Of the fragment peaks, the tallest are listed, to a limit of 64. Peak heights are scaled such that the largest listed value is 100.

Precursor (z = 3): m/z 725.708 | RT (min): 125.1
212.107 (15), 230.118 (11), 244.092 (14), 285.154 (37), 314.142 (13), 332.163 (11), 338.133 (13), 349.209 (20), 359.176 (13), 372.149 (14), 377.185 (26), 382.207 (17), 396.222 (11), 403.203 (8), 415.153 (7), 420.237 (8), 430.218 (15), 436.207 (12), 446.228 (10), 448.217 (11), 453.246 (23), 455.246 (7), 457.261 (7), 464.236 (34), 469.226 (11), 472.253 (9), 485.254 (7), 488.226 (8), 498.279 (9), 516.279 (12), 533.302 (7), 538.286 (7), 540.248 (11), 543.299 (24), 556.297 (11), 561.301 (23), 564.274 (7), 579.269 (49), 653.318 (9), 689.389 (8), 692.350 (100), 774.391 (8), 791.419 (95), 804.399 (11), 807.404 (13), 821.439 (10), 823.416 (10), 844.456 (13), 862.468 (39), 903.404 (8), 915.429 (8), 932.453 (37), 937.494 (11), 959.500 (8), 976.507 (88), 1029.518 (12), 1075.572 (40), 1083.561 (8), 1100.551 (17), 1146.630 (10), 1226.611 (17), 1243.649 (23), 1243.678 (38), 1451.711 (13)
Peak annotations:
212.11 → b3-H2O+
230.12 → b3+
244.09 → internal QD
349.21 → y3+
359.18 → b4-H2O+
377.19 → b4+
430.22 → b5-H2O+
446.23 → y4-H2O+
448.22 → b5+
453.25 → internal PAVNA
464.24 → y4+
538.29 → y10++
543.30 → b6-H2O+
561.30 → b6+
579.27 → y5+
692.35 → y6+
774.39 → y7-NH3+
791.42 → y7+
804.40 → b8+
844.46 → y8-H2O+
862.47 → y8+
915.43 → b9-NH3+
932.45 → b9+
976.51 → y9+
1029.52 → b10+
1075.57 → y10+
1100.55 → b11+
1146.63 → y11+
1226.61 → y12-NH3+
1243.65 → y12+
Potential peptides:
1. ASAFALQDQPAVNAVIDDTTK | 99%
Modified residues: none
Calculated mass: 2174.0855 Da
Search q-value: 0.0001
Order not fixed by the main ion series: A1-A3, Q7-D8, T19-K21

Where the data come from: Derived from Xenopus laevis. Formaldehyde cross-linked nuclei, sonication, immunoprecipitation with anti-Plk1 or pre-immune serum on protein A Sepharose, short SDS-PAGE, in-gel trypsin digestion; nanoRSLC C18 75 cm, 180 min gradient, TripleTOF 4600, DDA top 20 CID. Sample details: material: chromatin immunoprecipitate from sperm nuclei replicated in egg extract; extract: formaldehyde cross-linked chromatin immunoprecipitation, in-gel tryptic digest. Cleavage enzyme: trypsin. MS instrument: TripleTOF 4600.